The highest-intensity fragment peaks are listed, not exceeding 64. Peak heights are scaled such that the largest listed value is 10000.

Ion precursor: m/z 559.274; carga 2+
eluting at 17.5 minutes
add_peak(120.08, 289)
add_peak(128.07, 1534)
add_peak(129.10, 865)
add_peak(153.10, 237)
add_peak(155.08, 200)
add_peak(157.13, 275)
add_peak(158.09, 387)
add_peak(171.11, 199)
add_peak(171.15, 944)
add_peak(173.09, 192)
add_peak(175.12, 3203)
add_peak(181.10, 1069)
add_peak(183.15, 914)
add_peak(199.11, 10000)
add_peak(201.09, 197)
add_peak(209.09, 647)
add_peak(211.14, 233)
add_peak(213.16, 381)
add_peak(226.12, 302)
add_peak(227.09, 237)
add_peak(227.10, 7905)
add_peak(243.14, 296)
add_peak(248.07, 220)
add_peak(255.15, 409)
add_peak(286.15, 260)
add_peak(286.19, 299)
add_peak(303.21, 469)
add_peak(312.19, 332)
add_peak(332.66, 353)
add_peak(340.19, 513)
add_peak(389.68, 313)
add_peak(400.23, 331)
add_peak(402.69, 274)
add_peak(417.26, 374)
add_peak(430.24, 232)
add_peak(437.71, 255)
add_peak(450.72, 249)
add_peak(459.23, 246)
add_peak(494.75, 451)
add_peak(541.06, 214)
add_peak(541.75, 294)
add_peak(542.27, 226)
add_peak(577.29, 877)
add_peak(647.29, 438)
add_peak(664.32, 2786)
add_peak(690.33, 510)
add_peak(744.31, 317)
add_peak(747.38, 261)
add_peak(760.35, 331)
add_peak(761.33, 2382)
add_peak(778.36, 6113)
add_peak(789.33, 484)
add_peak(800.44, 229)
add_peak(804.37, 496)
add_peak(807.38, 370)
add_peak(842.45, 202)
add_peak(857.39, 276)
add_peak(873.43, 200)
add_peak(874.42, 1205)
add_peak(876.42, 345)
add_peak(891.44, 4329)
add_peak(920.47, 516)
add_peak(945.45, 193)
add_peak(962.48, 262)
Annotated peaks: 175.12 [y1 +R], 303.21 [y2 +K], 417.26 [y3 +N], 577.29 [y4 +C[Carbamidomethyl]], 664.32 [y5 +S], 332.66 [y5^2], 778.36 [y6 +N], 389.68 [y6^2], 891.44 [y7 +L], 962.48 [y8 +A], 227.10 [b2 +[Delta:H(2)C(2)]-EA], 340.19 [b3 +L], 158.09 [y1-NH3], 286.19 [y2-NH3], 400.23 [y3-NH3], 647.29 [y5-NH3], 760.35 [y6-H2O], 761.33 [y6-NH3], 873.43 [y7-H2O], 874.42 [y7-NH3], 437.71 [y7-NH3^2], 945.45 [y8-NH3], 209.09 [b2-H2O], 128.07 [a1], 199.11 [a2], 312.19 [a3], 243.14 [int(NK)], 248.07 [int(SC[Carbamidomethyl])]
Potential peptides:
1. [Delta:H(2)C(2)]-EALNSC[Carbamidomethyl]NKR (probable, 90%)
Protein match: Nucleolin (NCL, P19338) | Position in protein: 538-546

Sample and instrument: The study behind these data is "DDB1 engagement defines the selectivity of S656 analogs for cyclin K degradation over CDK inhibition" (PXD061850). The analysed material came from Homo sapiens. Experimental condition: strain: OCI-AML5; material: cells. Digestion: trypsin. Data were collected with HCD fragmentation on Q Exactive HF.